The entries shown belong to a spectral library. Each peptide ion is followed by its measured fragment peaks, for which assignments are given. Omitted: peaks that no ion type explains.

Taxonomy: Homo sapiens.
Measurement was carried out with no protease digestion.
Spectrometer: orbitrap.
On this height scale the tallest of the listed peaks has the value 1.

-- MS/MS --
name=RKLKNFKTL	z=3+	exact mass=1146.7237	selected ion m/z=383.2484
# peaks
84.0814 : 0.29 = K-NH3 immonium
86.0970 : 0.85 = L/I immonium
120.0810 : 0.11 = F immonium
132.1021 : 0.28 = y1+
190.6421 : 0.05 = b3-H2O++
215.1395 : 0.06 = y2-H2O+
233.1499 : 0.13 = y2+
268.1765 : 0.03 = b2-NH3+
276.1710 : 0.12 = int(FK)
285.2031 : 0.10 = b2+
311.7104 : 0.06 = b5-H2O++
312.2018 : 0.11 = b5-NH3++
361.2450 : 0.06 = y3+
370.2913 : 0.11 = a3+
377.2190 : 0.03 = int(FKT)
377.2448 : 0.03 = prec-H2O+++
380.2780 : 0.03 = b3-H2O+
385.7369 : 0.06 = b6-NH3++
398.2881 : 0.11 = b3+
526.3809 : 0.46 = b4+
622.3544 : 0.03 = y5+
640.4267 : 0.04 = b5+
759.5003 : 0.46 = a6+
770.4648 : 0.03 = b6-NH3+
787.4890 : 0.32 = b6+
898.5651 : 0.18 = b7-NH3+
915.5885 : 1.00 = b7+
998.6231 : 0.07 = b8-H2O+
1016.6376 : 0.53 = b8+
1147.7305 : 0.87 = prec+
Match probability: 99%

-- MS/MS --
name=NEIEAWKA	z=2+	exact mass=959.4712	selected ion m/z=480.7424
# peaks
84.0451 : 0.06 = E-H2O immonium
84.0816 : 0.13 = K-NH3 immonium
86.0972 : 1.00 = L/I immonium
87.0560 : 0.17 = a1+
102.0557 : 0.22 = E immonium
159.0921 : 0.20 = W immonium
201.0877 : 0.05 = int(EA)
201.1236 : 0.06 = y2-NH3+
215.1393 : 0.06 = int(EI-CO)
216.0984 : 0.58 = a2+
218.1505 : 0.44 = y2+
226.0825 : 0.20 = b2-H2O+
243.1339 : 0.07 = int(EI)
244.0935 : 0.38 = b2+
315.1819 : 0.20 = int(WK)
357.1777 : 0.08 = b3+
404.2299 : 0.18 = y3+
475.2680 : 0.25 = y4+
500.2498 : 0.06 = int(IEAW)
586.2991 : 0.08 = y5-H2O+
604.3091 : 0.33 = y5+
717.3908 : 0.08 = y6+
Match probability: 99%

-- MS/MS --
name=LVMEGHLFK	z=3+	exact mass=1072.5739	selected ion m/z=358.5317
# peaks
110.0713 : 0.68 = H immonium
120.0808 : 1.00 = F immonium
129.1023 : 0.88 = y1-H2O+
130.0863 : 0.38 = y1-NH3+
147.1127 : 0.52 = y1+
185.1648 : 0.80 = a2+
213.1600 : 0.10 = b2+
294.1819 : 0.22 = y2+
306.1200 : 0.20 = int(EGH-H2O)
308.1719 : 0.41 = int(GHL)
324.1304 : 0.69 = int(EGH)
407.2653 : 0.27 = y3+
437.2146 : 0.38 = int(EGHL)
455.1709 : 0.29 = int(MEGH)
544.3251 : 0.13 = y4+
601.3457 : 0.43 = y5+
712.3798 : 0.19 = y6-H2O+
730.3878 : 0.61 = y6+
861.4282 : 0.25 = y7+
Match probability: 99%

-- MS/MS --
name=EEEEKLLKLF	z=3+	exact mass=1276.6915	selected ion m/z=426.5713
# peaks
120.0808 : 1.00 = F immonium
166.0862 : 0.57 = y1+
231.0977 : 0.19 = a2+
241.0821 : 0.42 = b2-H2O+
259.0931 : 0.17 = b2+
279.1706 : 0.18 = y2+
355.2704 : 0.22 = int(KLL)
370.1245 : 0.07 = b3-H2O+
407.2651 : 0.29 = y3+
468.3544 : 0.21 = int(LLKL)
520.3492 : 0.17 = y4+
633.4330 : 0.07 = y5+
740.3460 : 0.10 = b6-H2O+
Match probability: 99%

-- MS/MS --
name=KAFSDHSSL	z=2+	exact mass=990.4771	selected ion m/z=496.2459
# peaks
84.0815 : 1.00 = K-NH3 immonium
86.0971 : 0.39 = L/I immonium
101.1079 : 0.07 = a1+
110.0719 : 0.25 = H immonium
120.0812 : 0.12 = F immonium
132.1021 : 0.19 = y1+
183.1127 : 0.04 = b2-NH3+
200.1396 : 0.07 = b2+
219.1345 : 0.20 = y2+
430.6977 : 0.05 = b8++
443.2228 : 0.16 = y4+
487.1910 : 0.04 = int(FSDH)
549.2642 : 0.07 = b5+
686.3277 : 0.39 = b6+
755.3449 : 0.15 = b7-H2O+
773.3571 : 0.21 = b7+
792.3483 : 0.11 = y7+
842.3779 : 0.25 = b8-H2O+
863.3878 : 0.19 = y8+
Match probability: 99%